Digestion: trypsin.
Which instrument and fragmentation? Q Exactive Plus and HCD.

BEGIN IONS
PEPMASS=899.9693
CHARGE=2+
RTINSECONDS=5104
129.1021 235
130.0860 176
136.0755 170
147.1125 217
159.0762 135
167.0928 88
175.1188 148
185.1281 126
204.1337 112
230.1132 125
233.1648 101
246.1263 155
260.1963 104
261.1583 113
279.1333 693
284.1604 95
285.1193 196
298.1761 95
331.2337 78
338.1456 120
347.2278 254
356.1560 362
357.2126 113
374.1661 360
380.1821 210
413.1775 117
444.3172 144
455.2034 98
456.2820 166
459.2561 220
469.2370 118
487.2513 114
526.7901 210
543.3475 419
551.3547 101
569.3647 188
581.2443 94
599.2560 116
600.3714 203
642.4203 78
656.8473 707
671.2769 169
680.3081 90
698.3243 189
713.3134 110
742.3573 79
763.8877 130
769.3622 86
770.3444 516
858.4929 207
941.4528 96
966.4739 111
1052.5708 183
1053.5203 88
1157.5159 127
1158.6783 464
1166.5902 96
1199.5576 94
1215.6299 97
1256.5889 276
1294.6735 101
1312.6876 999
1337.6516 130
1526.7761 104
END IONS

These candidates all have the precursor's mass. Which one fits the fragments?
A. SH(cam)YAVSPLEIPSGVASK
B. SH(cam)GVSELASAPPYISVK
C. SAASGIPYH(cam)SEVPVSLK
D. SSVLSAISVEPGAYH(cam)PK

Select C (SAASGIPYH(cam)SEVPVSLK). How many b and y ions does each candidate match? 1 for A, 1 for B, 18 for C and 1 for D.

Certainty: 90%
Peak identities: 129.10 (y(1)-H2O) | 130.09 (y(1)-NH3) | 136.08 (imm Y) | 147.11 (y(1)) | 159.08 (b(2)) | 230.11 (b(3)) | 260.20 (y(2)) | 284.16 (internal PVS) | 347.23 (y(3)) | 356.16 (b(5)-H2O) | 374.17 (b(5)) | 455.20 (internal PYH(cam)) | 459.26 (a(6)) | 469.24 (b(6)-H2O) | 487.25 (b(6)) | 526.79 (y(9)(2+)) | 543.35 (y(5)) | 642.42 (y(6)) | 656.85 (y(11)(2+)) | 671.28 (internal PYH(cam)SE) | 770.34 (internal PYH(cam)SEV) | 858.49 (y(8)) | 941.45 (b(9)) | 1052.57 (y(9)) | 1157.52 (b(11)) | 1215.63 (y(10)) | 1256.59 (b(12)) | 1294.67 (y(11)-H2O) | 1312.69 (y(11))